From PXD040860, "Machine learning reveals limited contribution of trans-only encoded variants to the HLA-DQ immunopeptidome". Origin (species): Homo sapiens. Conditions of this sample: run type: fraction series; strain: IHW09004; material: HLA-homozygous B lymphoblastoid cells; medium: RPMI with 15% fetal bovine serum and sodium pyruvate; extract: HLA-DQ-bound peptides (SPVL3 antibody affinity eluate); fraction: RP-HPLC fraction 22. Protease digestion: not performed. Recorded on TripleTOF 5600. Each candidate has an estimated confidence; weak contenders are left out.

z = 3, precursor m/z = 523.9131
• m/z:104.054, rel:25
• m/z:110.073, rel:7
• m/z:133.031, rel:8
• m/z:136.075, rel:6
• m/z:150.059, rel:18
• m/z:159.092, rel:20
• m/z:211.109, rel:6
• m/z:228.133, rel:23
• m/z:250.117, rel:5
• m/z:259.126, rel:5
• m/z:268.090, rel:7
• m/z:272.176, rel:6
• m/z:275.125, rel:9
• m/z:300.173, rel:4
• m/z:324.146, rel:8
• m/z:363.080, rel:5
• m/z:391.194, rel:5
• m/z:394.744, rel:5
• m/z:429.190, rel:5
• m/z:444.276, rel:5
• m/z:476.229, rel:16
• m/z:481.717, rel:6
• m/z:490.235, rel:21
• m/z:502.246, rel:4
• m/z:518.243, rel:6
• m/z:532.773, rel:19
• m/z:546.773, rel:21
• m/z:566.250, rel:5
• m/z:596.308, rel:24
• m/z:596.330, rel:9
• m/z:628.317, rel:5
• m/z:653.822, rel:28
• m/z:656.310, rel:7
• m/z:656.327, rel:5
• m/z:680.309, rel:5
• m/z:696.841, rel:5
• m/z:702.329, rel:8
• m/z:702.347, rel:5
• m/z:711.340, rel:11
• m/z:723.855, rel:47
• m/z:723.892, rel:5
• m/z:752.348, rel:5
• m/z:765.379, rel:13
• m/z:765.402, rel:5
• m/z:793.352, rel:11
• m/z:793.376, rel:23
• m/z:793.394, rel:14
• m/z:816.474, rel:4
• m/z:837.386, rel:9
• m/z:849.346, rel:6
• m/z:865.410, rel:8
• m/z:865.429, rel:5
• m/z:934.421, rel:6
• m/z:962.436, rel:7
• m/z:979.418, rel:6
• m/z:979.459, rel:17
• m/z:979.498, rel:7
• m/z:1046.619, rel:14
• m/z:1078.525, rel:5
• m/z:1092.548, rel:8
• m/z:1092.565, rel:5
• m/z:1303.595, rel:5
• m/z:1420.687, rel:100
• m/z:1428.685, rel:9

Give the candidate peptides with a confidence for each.
  LNYQHHWIVDNM | 99%

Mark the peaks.
y1 (150.059); b2 (228.133); b3 (391.194); b5 (656.310); b6 (793.376); b7 (979.459); b7^2 (490.235); b8 (1092.548); b8^2 (546.773); b9^2 (596.308); b10^2 (653.822); b11 (1420.687); b2-17 (211.109); b7-17 (962.436); b7-17^2 (481.717); b11-17^2 (702.329); a6 (765.379); prec-17^3 (518.243); int WI-28 (272.176); int HH (275.125); int WI (300.173); int HW (324.146); int YQH (429.190); int YQHH (566.250); M immonium (104.054); H immonium (110.073); Y immonium (136.075); W immonium (159.092)

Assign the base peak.
That peak, m/z 1420.687, is b11: the first 11 residues (LNYQHHWIVDN), charge 1+.

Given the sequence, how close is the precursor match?
theoretical_mz=523.9138; error=-1.2 ppm.